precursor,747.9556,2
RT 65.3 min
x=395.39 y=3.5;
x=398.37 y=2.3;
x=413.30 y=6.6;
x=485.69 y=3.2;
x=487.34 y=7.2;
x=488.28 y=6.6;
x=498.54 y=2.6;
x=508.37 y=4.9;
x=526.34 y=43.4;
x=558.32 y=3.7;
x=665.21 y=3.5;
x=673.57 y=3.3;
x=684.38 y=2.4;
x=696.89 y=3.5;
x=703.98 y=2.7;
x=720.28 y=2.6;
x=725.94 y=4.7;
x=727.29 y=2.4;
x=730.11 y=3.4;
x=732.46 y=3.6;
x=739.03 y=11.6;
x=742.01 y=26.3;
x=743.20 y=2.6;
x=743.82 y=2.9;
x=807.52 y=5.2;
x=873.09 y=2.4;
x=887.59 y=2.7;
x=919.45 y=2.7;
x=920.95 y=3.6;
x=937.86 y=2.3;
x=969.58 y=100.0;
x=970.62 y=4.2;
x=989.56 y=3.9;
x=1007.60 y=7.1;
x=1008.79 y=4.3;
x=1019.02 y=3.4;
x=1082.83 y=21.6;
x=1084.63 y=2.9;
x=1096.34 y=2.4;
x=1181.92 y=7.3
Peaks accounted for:
969.58 → y(9)
1082.83 → y(10) +L
1181.92 → y(11) +V
413.30 → b(4)
526.34 → b(5) +L
395.39 → b(4)-H2O
508.37 → b(5)-H2O
739.03 → parent-H2O++
970.62 → y(9) isotope
Likeliest peptide: EAIVLPPFVAIAVR - 30%; EAIVLPPFVALAVR - 30%
The sequence fits with Ile and with Leu.
Measured neutral mass: 1493.897 Da

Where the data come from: The sample: organism: Glycine max (soybean). Peptides were produced with trypsin as the protease. Acquisition instrument: LTQ Orbitrap. Fragment m/z values are accurate only to about 0.5.